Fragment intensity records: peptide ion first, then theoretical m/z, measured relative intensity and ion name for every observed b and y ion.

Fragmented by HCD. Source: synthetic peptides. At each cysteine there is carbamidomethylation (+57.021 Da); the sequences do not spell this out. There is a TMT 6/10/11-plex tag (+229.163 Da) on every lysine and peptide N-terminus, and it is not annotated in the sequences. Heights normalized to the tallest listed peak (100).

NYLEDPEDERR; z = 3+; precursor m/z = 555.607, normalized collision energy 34
x=166.114 I=6 ion=y2^2, x=175.119 I=3 ion=y1, x=230.635 I=10 ion=y3^2
x=288.148 I=4 ion=y4^2, x=331.220 I=1 ion=y2, x=344.213 I=2 ion=b1
x=401.196 I=100 ion=y6^2, x=458.710 I=2 ion=y7^2, x=507.276 I=3 ion=b2
x=620.361 I=2 ion=b3, x=749.403 I=2 ion=b4, x=864.430 I=13 ion=b5

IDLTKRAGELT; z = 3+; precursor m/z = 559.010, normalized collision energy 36
x=120.066 I=13 ion=y1, x=233.150 I=9 ion=y2, x=343.254 I=13 ion=b1
x=458.281 I=81 ion=b2, x=502.309 I=3 ion=y7^2, x=515.339 I=14 ion=b5^2
x=552.832 I=3 ion=y8^2, x=571.365 I=7 ion=b3, x=609.374 I=100 ion=y9^2
x=666.888 I=18 ion=y10^2, x=721.940 I=7 ion=b9^2

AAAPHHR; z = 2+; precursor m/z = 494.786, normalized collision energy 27
x=175.119 I=100 ion=y1, x=301.207 I=22 ion=b1, x=312.178 I=12 ion=y2
x=372.244 I=16 ion=b2, x=407.730 I=17 ion=b6^2, x=443.282 I=37 ion=b3
x=540.334 I=3 ion=b4, x=546.290 I=21 ion=y4, x=617.327 I=11 ion=y5
x=677.393 I=33 ion=b5, x=688.364 I=18 ion=y6, x=814.452 I=38 ion=b6

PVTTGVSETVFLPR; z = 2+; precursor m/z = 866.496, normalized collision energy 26
x=175.119 I=86 ion=y1, x=272.172 I=57 ion=y2, x=385.256 I=18 ion=y3
x=426.291 I=100 ion=b2, x=527.339 I=63 ion=b3, x=532.324 I=17 ion=y4
x=628.387 I=42 ion=b4, x=685.408 I=11 ion=b5, x=732.440 I=39 ion=y6
x=784.477 I=49 ion=b6, x=871.509 I=18 ion=b7, x=948.515 I=34 ion=y8
x=1000.551 I=46 ion=b8, x=1104.605 I=27 ion=y10, x=1205.652 I=14 ion=y11
x=1306.700 I=29 ion=y12, x=1347.736 I=17 ion=b11

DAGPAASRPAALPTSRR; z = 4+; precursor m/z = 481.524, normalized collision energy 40
x=166.114 I=1 ion=y2^2, x=175.119 I=66 ion=y1, x=209.630 I=3 ion=y3^2
x=308.680 I=28 ion=y5^2, x=323.526 I=2 ion=y9^3, x=331.220 I=2 ion=y2
x=345.197 I=22 ion=b1, x=365.222 I=5 ion=y6^2, x=400.741 I=4 ion=y7^2
x=416.234 I=19 ion=b2, x=418.252 I=6 ion=y3, x=436.259 I=8 ion=y8^2
x=473.256 I=100 ion=b3, x=478.262 I=21 ion=b8^2, x=484.279 I=10 ion=y14^3
x=484.785 I=35 ion=y9^2, x=503.287 I=12 ion=y15^3, x=519.300 I=8 ion=y4
x=526.788 I=3 ion=b9^2, x=526.966 I=6 ion=y16^3, x=562.307 I=25 ion=b10^2
x=570.308 I=5 ion=b4, x=583.658 I=4 ion=b16^3, x=597.825 I=78 ion=b11^2
x=606.352 I=2 ion=y11^2, x=616.353 I=26 ion=y5, x=641.346 I=33 ion=b5
x=641.871 I=5 ion=y12^2, x=654.367 I=22 ion=b12^2, x=677.389 I=6 ion=y13^2
x=702.893 I=2 ion=b13^2, x=712.383 I=19 ion=b6, x=725.916 I=7 ion=y14^2
x=729.437 I=2 ion=y6, x=753.417 I=2 ion=b14^2, x=754.426 I=6 ion=y15^2
x=789.945 I=2 ion=y16^2, x=799.415 I=6 ion=b7, x=871.511 I=2 ion=y8
x=968.564 I=3 ion=y9, x=1123.606 I=2 ion=b10, x=1194.643 I=2 ion=b11

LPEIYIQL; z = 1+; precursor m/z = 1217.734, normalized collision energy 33
x=260.160 I=5 ion=y2, x=343.254 I=100 ion=b1, x=373.245 I=2 ion=y3
x=440.307 I=5 ion=b2, x=536.308 I=2 ion=y4, x=569.350 I=72 ion=b3
x=682.434 I=65 ion=b4, x=845.497 I=79 ion=b5, x=875.487 I=9 ion=y7
x=958.581 I=36 ion=b6, x=1086.640 I=17 ion=b7

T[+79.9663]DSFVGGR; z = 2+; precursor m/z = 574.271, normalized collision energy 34
x=175.119 I=30 ion=y1, x=232.140 I=5 ion=y2, x=289.162 I=22 ion=y3
x=388.230 I=16 ion=y4, x=411.184 I=20 ion=b1, x=526.211 I=43 ion=b2
x=535.299 I=16 ion=y5, x=613.243 I=7 ion=b3, x=622.331 I=100 ion=y6
x=737.358 I=33 ion=y7, x=760.312 I=7 ion=b4, x=859.380 I=16 ion=b5
x=916.401 I=5 ion=b6, x=973.423 I=5 ion=b7

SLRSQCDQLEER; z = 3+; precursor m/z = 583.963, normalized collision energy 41
x=175.119 I=65 ion=y1, x=293.697 I=10 ion=b3^2, x=304.162 I=68 ion=y2
x=317.202 I=12 ion=b1, x=337.213 I=3 ion=b4^2, x=401.243 I=5 ion=b5^2
x=430.286 I=15 ion=b2, x=433.204 I=14 ion=y3, x=481.258 I=4 ion=b6^2
x=538.771 I=100 ion=b7^2, x=546.288 I=15 ion=y4, x=602.801 I=55 ion=b8^2
x=659.343 I=18 ion=b9^2, x=660.802 I=1 ion=y10^2, x=673.419 I=8 ion=b4
x=674.347 I=35 ion=y5, x=717.344 I=2 ion=y11^2, x=723.864 I=20 ion=b10^2
x=788.385 I=10 ion=b11^2, x=789.374 I=21 ion=y6, x=949.404 I=16 ion=y7
x=1076.536 I=7 ion=b7, x=1164.495 I=12 ion=y9, x=1204.594 I=5 ion=b8

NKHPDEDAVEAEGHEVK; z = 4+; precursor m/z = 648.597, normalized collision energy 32
x=351.239 I=4 ion=b2^2, x=371.226 I=20 ion=y4^2, x=376.276 I=19 ion=y1
x=399.737 I=18 ion=y5^2, x=419.769 I=18 ion=b3^2, x=432.231 I=2 ion=b7^3
x=455.910 I=5 ion=b8^3, x=464.258 I=3 ion=y6^2, x=475.344 I=33 ion=y2
x=488.933 I=2 ion=b9^3, x=499.777 I=8 ion=y7^2, x=525.808 I=15 ion=b5^2
x=531.947 I=5 ion=b10^3, x=555.626 I=2 ion=b11^3, x=564.298 I=4 ion=y8^2
x=585.286 I=5 ion=y14^3, x=590.330 I=3 ion=b6^2, x=598.641 I=3 ion=b12^3
x=604.387 I=37 ion=y3, x=613.833 I=1 ion=y9^2, x=617.648 I=2 ion=b13^3
x=647.843 I=21 ion=b7^2, x=649.351 I=100 ion=y10^2, x=663.334 I=19 ion=b14^3
x=683.362 I=14 ion=b8^2, x=701.471 I=1 ion=b2, x=706.348 I=30 ion=b15^3
x=732.896 I=15 ion=b9^2, x=739.371 I=6 ion=b16^3, x=741.446 I=5 ion=y4
x=771.386 I=5 ion=y12^2, x=797.417 I=27 ion=b10^2, x=798.467 I=11 ion=y5
x=828.899 I=1 ion=y13^2, x=832.936 I=15 ion=b11^2, x=838.530 I=6 ion=b3
x=877.426 I=11 ion=y14^2, x=897.457 I=24 ion=b12^2, x=925.968 I=35 ion=b13^2
x=927.510 I=4 ion=y6, x=945.955 I=1 ion=y15^2, x=998.547 I=3 ion=y7
x=1127.589 I=3 ion=y8

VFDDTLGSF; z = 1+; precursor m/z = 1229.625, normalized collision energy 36
x=166.086 I=2 ion=y1, x=329.239 I=44 ion=b1, x=476.307 I=15 ion=b2
x=591.334 I=47 ion=b3, x=706.361 I=100 ion=b4, x=807.409 I=31 ion=b5
x=920.493 I=10 ion=b6, x=977.514 I=9 ion=b7, x=1064.546 I=3 ion=b8

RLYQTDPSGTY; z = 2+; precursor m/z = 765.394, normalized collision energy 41
x=182.081 I=26 ion=y1, x=283.129 I=8 ion=y2, x=386.271 I=14 ion=b1
x=446.266 I=8 ion=b5^2, x=499.355 I=4 ion=b2, x=503.780 I=100 ion=b6^2
x=524.235 I=4 ion=y5, x=552.306 I=5 ion=b7^2, x=595.822 I=4 ion=b8^2
x=624.333 I=2 ion=b9^2, x=662.419 I=13 ion=b3, x=790.477 I=10 ion=b4
x=891.525 I=8 ion=b5, x=1006.552 I=60 ion=b6

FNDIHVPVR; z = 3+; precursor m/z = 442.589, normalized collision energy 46
x=175.119 I=59 ion=y1, x=274.187 I=5 ion=y2, x=371.240 I=43 ion=y3
x=377.239 I=22 ion=b1, x=470.309 I=17 ion=y4, x=491.282 I=25 ion=b2
x=606.308 I=100 ion=b3, x=719.393 I=5 ion=b4

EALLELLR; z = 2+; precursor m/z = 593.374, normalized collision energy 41
x=175.119 I=82 ion=y1, x=288.203 I=8 ion=y2, x=359.213 I=27 ion=b1
x=401.287 I=28 ion=y3, x=430.250 I=35 ion=b2, x=530.330 I=6 ion=y4
x=543.334 I=68 ion=b3, x=643.414 I=8 ion=y5, x=656.418 I=54 ion=b4
x=756.498 I=9 ion=y6, x=785.461 I=100 ion=b5, x=827.535 I=28 ion=y7
x=898.545 I=22 ion=b6

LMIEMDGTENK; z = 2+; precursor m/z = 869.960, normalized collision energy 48
x=343.254 I=100 ion=b1, x=376.276 I=8 ion=y1, x=474.295 I=47 ion=b2
x=490.319 I=4 ion=y2, x=587.379 I=8 ion=b3, x=619.361 I=1 ion=y3
x=716.421 I=6 ion=b4, x=777.430 I=1 ion=y5, x=962.489 I=1 ion=b6